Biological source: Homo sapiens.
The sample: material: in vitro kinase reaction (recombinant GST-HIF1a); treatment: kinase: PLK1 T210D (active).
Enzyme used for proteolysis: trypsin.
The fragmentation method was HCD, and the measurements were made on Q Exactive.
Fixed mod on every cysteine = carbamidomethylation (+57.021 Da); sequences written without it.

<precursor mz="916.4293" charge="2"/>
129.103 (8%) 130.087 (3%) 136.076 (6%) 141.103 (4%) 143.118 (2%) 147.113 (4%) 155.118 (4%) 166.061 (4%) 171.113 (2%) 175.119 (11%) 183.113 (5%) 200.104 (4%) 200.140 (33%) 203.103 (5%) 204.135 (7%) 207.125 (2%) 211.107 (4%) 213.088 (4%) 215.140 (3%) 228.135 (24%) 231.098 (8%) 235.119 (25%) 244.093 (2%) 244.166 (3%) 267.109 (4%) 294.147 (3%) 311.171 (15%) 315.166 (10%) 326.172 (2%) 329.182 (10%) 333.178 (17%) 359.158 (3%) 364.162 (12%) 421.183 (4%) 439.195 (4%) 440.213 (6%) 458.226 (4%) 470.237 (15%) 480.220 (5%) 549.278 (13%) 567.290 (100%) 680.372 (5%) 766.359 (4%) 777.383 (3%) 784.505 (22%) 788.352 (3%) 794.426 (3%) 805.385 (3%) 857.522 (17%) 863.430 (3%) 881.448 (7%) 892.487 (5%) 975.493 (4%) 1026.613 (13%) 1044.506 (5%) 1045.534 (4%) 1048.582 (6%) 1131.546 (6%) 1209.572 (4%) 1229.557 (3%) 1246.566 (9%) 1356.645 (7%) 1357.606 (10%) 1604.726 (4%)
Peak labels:
y1: 147.113
y2: 204.135
y3: 333.178
y4: 470.237
y5: 567.290
y6: 680.372
y8: 881.448
y9: 1044.506
y10: 1131.546
y11: 1246.566
y14: 1604.726
b2: 228.135
b3: 329.182
b4: 458.226
b7: 788.352
y1-H2O: 129.103
y1-NH3: 130.087
y3-H2O: 315.166
y5-H2O: 549.278
y7-NH3: 777.383
y8-H2O: 863.430
y11-NH3: 1229.557
y12-NH3: 1357.606
b2-NH3: 211.107
b3-H2O: 311.171
b4-H2O: 440.213
a2: 200.140
internal-TE-CO: 203.103
internal-PH-CO: 207.125
internal-TE-H2O: 213.088
internal-LT: 215.140
internal-TE: 231.098
internal-PH: 235.119
internal-QN(+0.98): 244.093
internal-HE: 267.109
internal-TEQ: 359.158
internal-PHE: 364.162
internal-PHEG: 421.183
imm(Y): 136.076
Possible peptides:
* NLTEQN(+0.98)SYSNIPHEGK (secure, 98%)
Monoisotopic mass: 1830.8384 Da
Matched intensity: 74%
Backbone bonds with an ion: 13 of 15
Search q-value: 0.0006